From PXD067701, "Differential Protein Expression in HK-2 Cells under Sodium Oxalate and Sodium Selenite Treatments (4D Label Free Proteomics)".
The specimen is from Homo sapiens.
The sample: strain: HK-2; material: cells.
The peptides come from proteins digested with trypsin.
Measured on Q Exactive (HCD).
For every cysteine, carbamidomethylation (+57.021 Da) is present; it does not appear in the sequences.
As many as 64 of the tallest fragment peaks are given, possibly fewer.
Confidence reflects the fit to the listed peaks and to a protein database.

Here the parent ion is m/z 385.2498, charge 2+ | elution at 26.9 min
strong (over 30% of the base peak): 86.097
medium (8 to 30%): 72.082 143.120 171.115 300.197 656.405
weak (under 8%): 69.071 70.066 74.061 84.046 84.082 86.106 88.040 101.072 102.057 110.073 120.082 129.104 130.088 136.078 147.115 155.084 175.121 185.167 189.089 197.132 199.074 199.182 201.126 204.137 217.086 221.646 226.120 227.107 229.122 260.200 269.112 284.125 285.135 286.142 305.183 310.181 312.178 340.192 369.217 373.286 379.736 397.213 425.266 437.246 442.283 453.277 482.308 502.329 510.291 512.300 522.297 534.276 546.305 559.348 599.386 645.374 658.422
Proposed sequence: LPEILGK
Conf.: 0.35
Also possible: EPGLLLK (confidence 0.30); something else (confidence 0.35)
Measured neutral mass: 768.485 Da
Fragment matches for the leading candidate: {"70.07": "immonium P", "84.05": "immonium E-H2O", "84.08": "immonium K-NH3", "86.10": "immonium L/I", "102.06": "immonium E", "129.10": "y1-H2O", "130.09": "y1-NH3", "143.12": "internal LG-CO", "147.12": "y1", "171.12": "internal LG", "204.14": "y2", "227.11": "internal PE", "300.20": "y3-NH3", "340.19": "b3", "453.28": "b4", "559.35": "y5", "656.41": "y6"}